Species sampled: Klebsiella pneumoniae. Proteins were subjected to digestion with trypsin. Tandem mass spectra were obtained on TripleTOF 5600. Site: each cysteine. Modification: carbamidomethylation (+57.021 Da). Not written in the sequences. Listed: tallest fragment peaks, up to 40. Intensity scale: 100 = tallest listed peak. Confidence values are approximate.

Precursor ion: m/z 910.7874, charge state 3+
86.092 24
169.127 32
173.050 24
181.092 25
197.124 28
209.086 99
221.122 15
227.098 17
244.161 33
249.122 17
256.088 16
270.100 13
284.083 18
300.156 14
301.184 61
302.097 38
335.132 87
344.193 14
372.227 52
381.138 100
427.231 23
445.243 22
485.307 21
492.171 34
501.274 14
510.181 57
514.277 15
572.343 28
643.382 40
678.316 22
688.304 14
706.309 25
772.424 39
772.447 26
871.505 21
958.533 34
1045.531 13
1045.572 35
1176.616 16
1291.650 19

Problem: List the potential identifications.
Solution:
1. (pyro)-QPGDEPVFTSTLALDMSSVEASLAGPK (prob. 99%)

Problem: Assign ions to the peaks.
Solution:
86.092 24 ?
169.127 32 ?
173.050 24 ?
181.092 25 ?
197.124 28 ?
209.086 99 ?
221.122 15 ?
227.098 17 ?
244.161 33 y2
249.122 17 int. FT
256.088 16 ?
270.100 13 ?
284.083 18 ?
300.156 14 int. ALD
301.184 61 y3
302.097 38 ?
335.132 87 ?
344.193 14 ?
372.227 52 y4
381.138 100 b4
427.231 23 ?
445.243 22 ?
485.307 21 y5
492.171 34 b5-H2O
501.274 14 ?
510.181 57 b5
514.277 15 y11-H2O(2+)
572.343 28 y6
643.382 40 y7
678.316 22 a7
688.304 14 b7-H2O
706.309 25 b7
772.424 39 y8
772.447 26 ?
871.505 21 y9
958.533 34 y10
1045.531 13 ?
1045.572 35 y11
1176.616 16 y12
1291.650 19 y13